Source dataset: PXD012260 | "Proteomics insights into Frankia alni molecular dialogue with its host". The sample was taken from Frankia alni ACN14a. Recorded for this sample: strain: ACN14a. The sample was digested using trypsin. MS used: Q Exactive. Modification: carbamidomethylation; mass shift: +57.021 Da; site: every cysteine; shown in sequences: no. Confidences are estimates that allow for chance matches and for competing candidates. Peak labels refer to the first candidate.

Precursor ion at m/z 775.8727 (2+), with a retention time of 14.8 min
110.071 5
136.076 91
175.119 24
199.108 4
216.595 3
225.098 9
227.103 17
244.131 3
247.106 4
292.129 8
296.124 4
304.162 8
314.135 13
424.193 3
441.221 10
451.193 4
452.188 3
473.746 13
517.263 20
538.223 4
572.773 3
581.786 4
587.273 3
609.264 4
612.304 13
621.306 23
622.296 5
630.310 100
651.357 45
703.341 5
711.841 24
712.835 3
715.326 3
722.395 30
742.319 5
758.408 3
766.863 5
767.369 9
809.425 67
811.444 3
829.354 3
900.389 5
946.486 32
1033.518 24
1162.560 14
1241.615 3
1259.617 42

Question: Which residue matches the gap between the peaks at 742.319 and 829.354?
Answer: Here the gap is 87.035, a match for serine (S) with its residue mass of 87.032.

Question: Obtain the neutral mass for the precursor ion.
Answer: From (m/z − 1.00728) × 2 we get 1549.731 Da.

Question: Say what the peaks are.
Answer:
175.119	y1
304.162	y2
441.221	y3
651.357	y5
722.395	y6
809.425	y7
946.486	y8
473.746	y8^2
1033.518	y9
517.263	y9^2
1162.560	y10
581.786	y10^2
1259.617	y11
630.310	y11^2
711.841	y12^2
292.129	b3
742.319	b7
829.354	b8
900.389	b9
424.193	y3-17
572.773	y10-18^2
621.306	y11-18^2
766.863	precursor-18^2
199.108	internal-PE-28
225.098	internal-SH
227.103	internal-PE
296.124	internal-PES-18
314.135	internal-PES
451.193	internal-PESH
538.223	internal-PESHS
609.264	internal-PESHSA
110.071	immonium H
136.076	immonium Y
767.369	precursor-18^2 iso1

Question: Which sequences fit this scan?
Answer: GAYPESHSAPIHER
Certainty: 99%

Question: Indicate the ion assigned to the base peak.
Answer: m/z 630.310 is identified as y11^2, representing the last 11 residues (PESHSAPIHER), charge 2+.

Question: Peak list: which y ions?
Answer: y1, y2, y3, y5, y6, y7, y8, y9, y10, y11 and y12.

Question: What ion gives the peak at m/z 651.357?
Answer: What appears at m/z 651.357 is y5, namely the last 5 residues (PIHER), charge 1+.

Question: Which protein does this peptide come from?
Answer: Hydroxylase (FRAAL4824, Q0RGC3), residues 148 to 161.